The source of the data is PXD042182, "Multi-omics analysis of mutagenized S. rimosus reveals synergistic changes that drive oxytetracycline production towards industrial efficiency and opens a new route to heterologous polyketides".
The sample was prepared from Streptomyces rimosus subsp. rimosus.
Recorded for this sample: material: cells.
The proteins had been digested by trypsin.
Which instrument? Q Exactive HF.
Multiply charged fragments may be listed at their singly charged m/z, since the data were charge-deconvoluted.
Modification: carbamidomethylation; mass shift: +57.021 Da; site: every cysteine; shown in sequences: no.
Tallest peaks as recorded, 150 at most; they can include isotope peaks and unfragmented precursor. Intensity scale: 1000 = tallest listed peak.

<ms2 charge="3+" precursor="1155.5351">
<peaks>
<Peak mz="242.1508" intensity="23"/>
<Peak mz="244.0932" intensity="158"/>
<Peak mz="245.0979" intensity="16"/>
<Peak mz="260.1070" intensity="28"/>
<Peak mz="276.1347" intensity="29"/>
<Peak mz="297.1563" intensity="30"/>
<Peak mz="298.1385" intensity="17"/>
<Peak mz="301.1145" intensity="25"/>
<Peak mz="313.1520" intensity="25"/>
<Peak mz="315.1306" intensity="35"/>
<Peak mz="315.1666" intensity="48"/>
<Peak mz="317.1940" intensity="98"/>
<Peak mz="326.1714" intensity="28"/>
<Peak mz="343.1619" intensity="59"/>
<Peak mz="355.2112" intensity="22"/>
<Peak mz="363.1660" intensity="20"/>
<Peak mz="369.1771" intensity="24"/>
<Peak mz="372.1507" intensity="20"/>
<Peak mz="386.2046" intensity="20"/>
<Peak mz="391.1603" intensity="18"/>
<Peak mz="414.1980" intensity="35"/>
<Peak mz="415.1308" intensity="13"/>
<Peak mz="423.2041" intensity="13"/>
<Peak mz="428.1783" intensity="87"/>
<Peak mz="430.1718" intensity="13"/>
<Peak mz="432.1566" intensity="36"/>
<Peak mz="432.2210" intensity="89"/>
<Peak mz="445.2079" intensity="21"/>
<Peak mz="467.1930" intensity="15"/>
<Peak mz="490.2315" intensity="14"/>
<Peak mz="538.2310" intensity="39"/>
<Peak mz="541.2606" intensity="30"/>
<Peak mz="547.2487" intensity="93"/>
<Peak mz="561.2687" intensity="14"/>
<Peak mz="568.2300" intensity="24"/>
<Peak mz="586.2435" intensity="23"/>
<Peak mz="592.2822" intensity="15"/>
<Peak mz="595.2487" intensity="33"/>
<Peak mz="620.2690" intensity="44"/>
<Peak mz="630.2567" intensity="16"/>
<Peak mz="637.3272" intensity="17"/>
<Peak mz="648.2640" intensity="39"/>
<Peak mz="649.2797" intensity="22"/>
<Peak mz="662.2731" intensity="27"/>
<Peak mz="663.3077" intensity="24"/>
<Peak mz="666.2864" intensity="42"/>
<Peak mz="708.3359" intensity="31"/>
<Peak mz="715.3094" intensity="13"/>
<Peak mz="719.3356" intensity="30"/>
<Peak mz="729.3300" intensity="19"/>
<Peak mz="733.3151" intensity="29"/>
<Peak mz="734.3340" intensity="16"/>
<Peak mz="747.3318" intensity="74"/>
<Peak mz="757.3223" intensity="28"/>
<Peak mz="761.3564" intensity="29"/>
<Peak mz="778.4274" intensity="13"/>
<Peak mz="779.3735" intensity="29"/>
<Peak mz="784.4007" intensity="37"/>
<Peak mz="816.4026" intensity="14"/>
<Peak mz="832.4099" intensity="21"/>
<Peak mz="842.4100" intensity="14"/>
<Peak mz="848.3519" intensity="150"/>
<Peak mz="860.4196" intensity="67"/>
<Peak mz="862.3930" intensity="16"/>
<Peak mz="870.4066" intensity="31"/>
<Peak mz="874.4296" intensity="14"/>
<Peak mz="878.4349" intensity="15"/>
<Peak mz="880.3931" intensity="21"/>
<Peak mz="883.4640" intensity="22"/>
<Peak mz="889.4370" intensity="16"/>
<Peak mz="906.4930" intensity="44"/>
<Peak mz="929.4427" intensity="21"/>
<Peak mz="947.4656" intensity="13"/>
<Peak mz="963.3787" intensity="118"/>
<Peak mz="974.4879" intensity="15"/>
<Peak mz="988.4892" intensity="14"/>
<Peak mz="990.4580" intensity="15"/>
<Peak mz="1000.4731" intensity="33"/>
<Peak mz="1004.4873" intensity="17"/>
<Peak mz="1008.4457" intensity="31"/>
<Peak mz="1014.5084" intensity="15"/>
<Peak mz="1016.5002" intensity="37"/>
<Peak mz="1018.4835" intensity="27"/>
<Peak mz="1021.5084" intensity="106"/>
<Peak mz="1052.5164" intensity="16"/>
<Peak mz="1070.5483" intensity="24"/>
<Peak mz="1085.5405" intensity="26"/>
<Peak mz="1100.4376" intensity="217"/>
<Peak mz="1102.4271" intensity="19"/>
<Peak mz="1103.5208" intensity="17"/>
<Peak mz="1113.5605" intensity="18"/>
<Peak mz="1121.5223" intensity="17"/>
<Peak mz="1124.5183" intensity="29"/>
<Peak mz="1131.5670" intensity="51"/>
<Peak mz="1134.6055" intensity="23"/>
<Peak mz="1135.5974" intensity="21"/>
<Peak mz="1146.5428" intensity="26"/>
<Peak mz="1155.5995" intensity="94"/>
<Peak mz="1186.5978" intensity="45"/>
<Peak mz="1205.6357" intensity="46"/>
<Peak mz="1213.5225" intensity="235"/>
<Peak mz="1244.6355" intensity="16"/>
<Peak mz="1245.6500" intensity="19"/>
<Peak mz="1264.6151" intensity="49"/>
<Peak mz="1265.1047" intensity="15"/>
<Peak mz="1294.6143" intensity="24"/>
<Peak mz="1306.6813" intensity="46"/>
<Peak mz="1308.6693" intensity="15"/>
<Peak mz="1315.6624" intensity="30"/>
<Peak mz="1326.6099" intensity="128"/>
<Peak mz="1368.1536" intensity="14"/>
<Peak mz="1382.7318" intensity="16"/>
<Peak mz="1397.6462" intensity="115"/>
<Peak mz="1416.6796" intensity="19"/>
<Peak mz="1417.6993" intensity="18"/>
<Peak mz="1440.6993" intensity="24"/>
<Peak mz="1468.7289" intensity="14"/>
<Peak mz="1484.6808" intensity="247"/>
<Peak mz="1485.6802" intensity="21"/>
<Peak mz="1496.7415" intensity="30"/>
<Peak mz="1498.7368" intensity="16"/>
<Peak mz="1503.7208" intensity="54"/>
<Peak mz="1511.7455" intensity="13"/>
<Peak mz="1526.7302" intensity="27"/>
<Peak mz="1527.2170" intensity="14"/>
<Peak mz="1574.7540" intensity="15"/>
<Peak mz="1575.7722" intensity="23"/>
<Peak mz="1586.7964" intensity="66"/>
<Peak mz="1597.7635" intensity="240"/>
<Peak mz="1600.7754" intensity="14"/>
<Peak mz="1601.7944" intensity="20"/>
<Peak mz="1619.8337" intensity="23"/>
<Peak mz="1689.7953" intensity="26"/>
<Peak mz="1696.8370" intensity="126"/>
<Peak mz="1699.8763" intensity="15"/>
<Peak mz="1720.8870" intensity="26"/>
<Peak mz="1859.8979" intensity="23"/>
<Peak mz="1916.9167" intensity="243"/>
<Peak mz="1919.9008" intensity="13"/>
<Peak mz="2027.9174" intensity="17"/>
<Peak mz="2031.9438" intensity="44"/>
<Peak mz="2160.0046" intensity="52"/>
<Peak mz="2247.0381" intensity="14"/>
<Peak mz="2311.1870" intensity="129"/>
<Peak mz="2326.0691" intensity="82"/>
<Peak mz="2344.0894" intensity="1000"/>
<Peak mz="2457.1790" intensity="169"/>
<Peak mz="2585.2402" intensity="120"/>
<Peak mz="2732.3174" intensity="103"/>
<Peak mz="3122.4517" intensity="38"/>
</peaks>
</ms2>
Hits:
1. GDAVAGDFFGALPSGADGYVLSAILHDWDDDAAR | very high
Chemical formula: C154H222N40O52
Calculated monoisotopic mass: 3463.5957 Da
Cleavages seen: 27 of 33
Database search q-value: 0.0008
Source protein: Carminomycin 4-O-methyltransferase (dnrK, A0ABY3ZBH5)
Position in protein: 220-253
Taxon: Streptomyces rimosus
Measured neutral mass: 3463.583 Da
Order taken from the database: G1-A3, G6-D7, G15-A16, A32-R34
Assigned peaks: 317.19 [y(3)]; 432.22 [y(4)]; 547.25 [y(5)]; 662.27 [y(6)]; 848.35 [y(7)]; 963.38 [y(8)]; 1100.44 [y(9)]; 1213.52 [y(10)]; 1326.61 [y(11)]; 1397.65 [y(12)]; 1484.68 [y(13)]; 1597.76 [y(14)]; 1696.84 [y(15)]; 1859.90 [y(16)]; 1916.92 [y(17)]; 2031.94 [y(18)]; 2160.00 [y(20)]; 2247.04 [y(21)]; 2344.09 [y(22)]; 2457.18 [y(23)]; 1264.62 [y(24)(2+)]; 2585.24 [y(25)]; 2732.32 [y(26)]; 3122.45 [y(30)]; 244.09 [b(3)]; 343.16 [b(4)]; 414.20 [b(5)]; 586.24 [b(7)]; 733.32 [b(8)]; 880.39 [b(9)]; 1008.45 [b(11)]; 1121.52 [b(12)]; 734.33 [y(13)-NH3(2+)]; 2326.07 [y(22)-H2O]; 715.31 [b(8)-H2O]; 1103.52 [b(12)-H2O]; 315.17 [a(4)]; 386.20 [a(5)]; 242.15 [AVA internal]; 276.13 [FGA internal]; 301.11 [GADG internal]; 313.15 [PSGA internal]; 391.16 [AGDF internal]; 423.20 [FFGA internal]; 428.18 [PSGAD internal]; 467.19 [GDFF internal]; 245.10 [b(3)+i]; 1485.68 [y(13)+i]